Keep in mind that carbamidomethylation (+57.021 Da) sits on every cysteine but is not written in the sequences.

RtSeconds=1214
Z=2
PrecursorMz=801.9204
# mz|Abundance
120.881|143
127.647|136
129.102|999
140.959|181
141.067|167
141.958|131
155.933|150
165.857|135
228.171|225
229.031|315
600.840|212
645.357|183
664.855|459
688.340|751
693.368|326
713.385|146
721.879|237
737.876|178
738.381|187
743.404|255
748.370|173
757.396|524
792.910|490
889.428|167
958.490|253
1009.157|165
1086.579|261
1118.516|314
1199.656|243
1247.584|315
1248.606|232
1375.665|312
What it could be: {"KVKETQEDKLEGGAA": "confident"}
Modified residues: none
Chemical formula: C67H115N19O26
Calculated monoisotopic mass: 1601.8261 Da
Error: +0.1 ppm
Bonds covered: 11 of 14
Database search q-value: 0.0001
Protein: Band 4.1-like protein 2 (EPB41L2, O43491)
Position in protein: 176-190
Protein's organism: Homo sapiens
Precursor neutral mass: 1601.826 Da
Residues whose order the peaks leave open: E4-Q6, E7-D8
Marked peaks: [(228.171, "b2"), (645.357, "y7"), (664.855, "b11++"), (688.340, "y13++"), (693.368, "b12++"), (721.879, "b13++"), (737.876, "y14++"), (738.381, "y14++ iso1"), (757.396, "b14++"), (792.910, "precursor-H2O++"), (889.428, "y9"), (958.490, "b8"), (1086.579, "b9"), (1199.656, "b10"), (1247.584, "y12"), (1375.665, "y13")]

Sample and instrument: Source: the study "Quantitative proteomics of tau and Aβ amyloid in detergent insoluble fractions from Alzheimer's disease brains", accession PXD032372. Organism(s): Homo sapiens. Sample conditions: material: frontal cortex; clinical group: Alzheimer's disease. The peptides result from digestion with Lys-N. Instrument used: Orbitrap Eclipse. Fragmentation used: HCD.